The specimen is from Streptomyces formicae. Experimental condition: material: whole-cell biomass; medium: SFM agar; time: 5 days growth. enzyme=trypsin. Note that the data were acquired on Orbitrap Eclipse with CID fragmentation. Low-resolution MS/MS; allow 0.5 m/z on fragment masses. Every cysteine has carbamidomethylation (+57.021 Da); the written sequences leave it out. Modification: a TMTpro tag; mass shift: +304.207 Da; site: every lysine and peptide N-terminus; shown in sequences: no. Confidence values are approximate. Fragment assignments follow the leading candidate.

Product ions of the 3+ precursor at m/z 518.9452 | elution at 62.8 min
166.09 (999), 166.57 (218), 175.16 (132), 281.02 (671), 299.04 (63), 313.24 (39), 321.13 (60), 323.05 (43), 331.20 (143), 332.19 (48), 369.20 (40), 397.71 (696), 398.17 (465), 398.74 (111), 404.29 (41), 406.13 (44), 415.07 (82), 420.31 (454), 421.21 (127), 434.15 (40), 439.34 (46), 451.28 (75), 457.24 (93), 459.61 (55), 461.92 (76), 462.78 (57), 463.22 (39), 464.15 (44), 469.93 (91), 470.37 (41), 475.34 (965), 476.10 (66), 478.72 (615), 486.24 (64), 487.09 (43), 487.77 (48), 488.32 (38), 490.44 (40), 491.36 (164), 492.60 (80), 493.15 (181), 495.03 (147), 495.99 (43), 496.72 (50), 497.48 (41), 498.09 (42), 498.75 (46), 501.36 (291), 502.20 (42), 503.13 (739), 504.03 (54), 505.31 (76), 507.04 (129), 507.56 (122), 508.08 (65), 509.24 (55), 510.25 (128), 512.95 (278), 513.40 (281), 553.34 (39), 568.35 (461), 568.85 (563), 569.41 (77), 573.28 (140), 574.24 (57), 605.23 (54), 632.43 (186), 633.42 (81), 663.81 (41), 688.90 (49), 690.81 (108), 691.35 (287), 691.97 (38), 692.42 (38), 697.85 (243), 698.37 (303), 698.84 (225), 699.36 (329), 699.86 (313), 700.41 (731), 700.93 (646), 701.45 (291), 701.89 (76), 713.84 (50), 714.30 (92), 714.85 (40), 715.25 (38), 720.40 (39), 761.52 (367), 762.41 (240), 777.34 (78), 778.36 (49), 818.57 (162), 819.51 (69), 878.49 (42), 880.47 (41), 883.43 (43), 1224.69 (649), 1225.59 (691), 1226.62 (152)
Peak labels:
* 166.09 = y_2(2+)
* 175.16 = y_1
* 313.24 = y_2-H2O
* 331.20 = y_2
* 397.71 = y_7(2+)
* 420.31 = b_1
* 421.21 = b_1 13C
* 491.36 = a_2
* 501.36 = b_2-H2O
* 502.20 = b_2-H2O 13C
* 503.13 = y_4
* 504.03 = y_4 13C
* 513.40 = p-H2O(3+)
* 568.35 = y_10(2+)
* 632.43 = b_3
* 633.42 = b_3 13C
* 691.35 = b_10(2+)
* 761.52 = b_4
* 818.57 = b_5
* 819.51 = b_5 13C
* 1224.69 = b_9
Candidates, best first: {"DVLEGFSGDRR": "99%"}
Formula: C60[13C]7H108N18[15N]2O22; Mass error: +1.0 ppm; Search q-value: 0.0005; From protein: Low molecular weight antigen MTB12-like C-terminal domain-containing protein (KY5_1647c, A0A291Q5A2); Neutral mass: 1553.814 Da; Order taken from the database: V2-L3, F6-S7, G8-D9